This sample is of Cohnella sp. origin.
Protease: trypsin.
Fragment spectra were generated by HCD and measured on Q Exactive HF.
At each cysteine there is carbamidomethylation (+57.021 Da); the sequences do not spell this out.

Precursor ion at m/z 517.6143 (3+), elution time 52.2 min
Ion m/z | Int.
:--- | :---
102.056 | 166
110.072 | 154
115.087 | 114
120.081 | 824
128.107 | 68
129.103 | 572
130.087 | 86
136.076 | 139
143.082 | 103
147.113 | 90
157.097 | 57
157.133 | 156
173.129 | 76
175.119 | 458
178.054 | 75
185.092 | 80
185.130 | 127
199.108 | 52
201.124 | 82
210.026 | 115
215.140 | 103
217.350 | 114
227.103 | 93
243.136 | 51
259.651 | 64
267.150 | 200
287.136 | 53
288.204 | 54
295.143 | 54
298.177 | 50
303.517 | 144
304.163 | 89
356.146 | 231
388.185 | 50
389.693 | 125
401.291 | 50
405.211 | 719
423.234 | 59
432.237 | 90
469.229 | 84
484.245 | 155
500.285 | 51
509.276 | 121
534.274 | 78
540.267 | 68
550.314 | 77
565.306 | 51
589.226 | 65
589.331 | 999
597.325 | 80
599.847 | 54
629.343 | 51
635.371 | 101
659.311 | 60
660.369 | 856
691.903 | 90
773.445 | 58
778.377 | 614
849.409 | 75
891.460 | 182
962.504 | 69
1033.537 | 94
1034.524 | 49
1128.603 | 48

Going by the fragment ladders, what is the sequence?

Precursor m/z 517.6143, charge 3+, neutral mass 1549.821 Da.

y ladder, starting at 19.018 for water plus a proton, read from the C-terminus:
y1 175.119: +156.101 = R
y2 304.163: +129.044 = E
y3 405.211: +101.048 = T
y5 589.331: +184.120 = maybe A + L/I; order not shown
y6 660.369: +71.038 = A
y7 773.445: +113.076 = L/I
y ion 1128.603: +355.158 = a gap of unknown composition
Beyond the last y ion, up to the whole peptide (MH+): 422.23 = a gap of unknown composition

Stepping through the b ions from the N-terminus, beginning from a proton (1.007):
b2 295.143: +294.136 = maybe F + F
b ion 778.377: +483.234 = a gap of unknown composition
b ion 891.460: +113.083 = L/I
b ion 962.504: +71.044 = A
b ion 1033.537: +71.033 = A

Joining the ladders at b 295.143 and y 1128.603: 128.09 = K
Joining the ladders at b 1033.537 and y 405.211: 113.09 = L/I

Together the steps give (294.136 Da)K(355.158 Da)LAALTER, with each open stretch written as its mass. L = Leu or Ile.

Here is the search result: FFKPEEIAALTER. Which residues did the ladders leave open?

FF weighs 294.137, for the gap of 294.136.
PEE weighs 355.138, for the gap of 355.158.
Peptide mass: 1549.814 Da (calculated).

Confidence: 99%
Peak assignments:
102.06	imm(E)
115.09	int(AA-CO)
120.08	imm(F)
143.08	int(AA)
157.13	int(IA-CO)
175.12	y_1
185.13	int(IA)
199.11	int(PE-CO)
215.14	int(LT)
227.10	int(PE)
243.14	int(EI)
259.65	y_4^2+
267.15	a_2
287.14	y_2-NH3
295.14	b_2
304.16	y_2
356.15	int(PEE)
388.19	y_3-NH3
389.69	b_6^2+
405.21	y_3
469.23	int(PEEI)
484.25	int(KPEE)
500.29	y_4-H2O
540.27	int(PEEIA)
565.31	b_10-NH3^2+
589.33	y_5
660.37	y_6
773.45	y_7
778.38	b_6
891.46	b_7
962.50	b_8
1033.54	b_9
1128.60	y_10